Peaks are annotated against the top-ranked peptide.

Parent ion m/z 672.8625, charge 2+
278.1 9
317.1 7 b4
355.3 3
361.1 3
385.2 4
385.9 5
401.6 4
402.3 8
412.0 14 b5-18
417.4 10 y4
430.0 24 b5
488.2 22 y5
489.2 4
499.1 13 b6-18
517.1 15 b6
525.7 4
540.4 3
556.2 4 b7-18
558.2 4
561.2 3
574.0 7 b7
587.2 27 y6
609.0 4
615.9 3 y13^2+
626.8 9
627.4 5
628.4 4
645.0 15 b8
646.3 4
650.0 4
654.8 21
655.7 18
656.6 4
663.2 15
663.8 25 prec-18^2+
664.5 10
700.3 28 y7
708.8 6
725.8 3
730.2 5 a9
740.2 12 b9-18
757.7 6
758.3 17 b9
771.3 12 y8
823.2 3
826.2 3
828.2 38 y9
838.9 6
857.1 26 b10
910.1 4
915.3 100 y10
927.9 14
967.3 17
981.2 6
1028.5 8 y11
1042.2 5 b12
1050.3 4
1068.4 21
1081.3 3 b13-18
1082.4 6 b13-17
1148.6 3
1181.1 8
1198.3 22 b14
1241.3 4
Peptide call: GGSDISGAIVANGVK (0.99)
Modifications: none; Molecular formula: C56H97N17O21; Mass error: +4.4 ppm; Backbone bonds with an ion: 11 of 14; Source protein: Aspartokinase (C8U37_105124, A0A2T5IN30); Residues: 197-211; Measured neutral mass: 1343.710 Da

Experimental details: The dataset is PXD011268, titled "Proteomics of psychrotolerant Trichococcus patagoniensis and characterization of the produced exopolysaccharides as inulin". The sample derives from Trichococcus patagoniensis. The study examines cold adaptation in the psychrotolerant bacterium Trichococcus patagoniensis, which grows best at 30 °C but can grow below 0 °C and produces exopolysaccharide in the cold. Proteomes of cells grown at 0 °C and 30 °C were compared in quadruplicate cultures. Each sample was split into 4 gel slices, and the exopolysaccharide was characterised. Conditions of this sample: strain: DSM 18806T; material: cells; treatment: growth at 0 °C; extract: French press lysate, in-gel tryptic digest; fraction: gel slice c. Proteolysis was carried out with trypsin. Fragment spectra were generated by CID and measured on LTQ Orbitrap. MS2 resolution: low (0.5 m/z tolerance).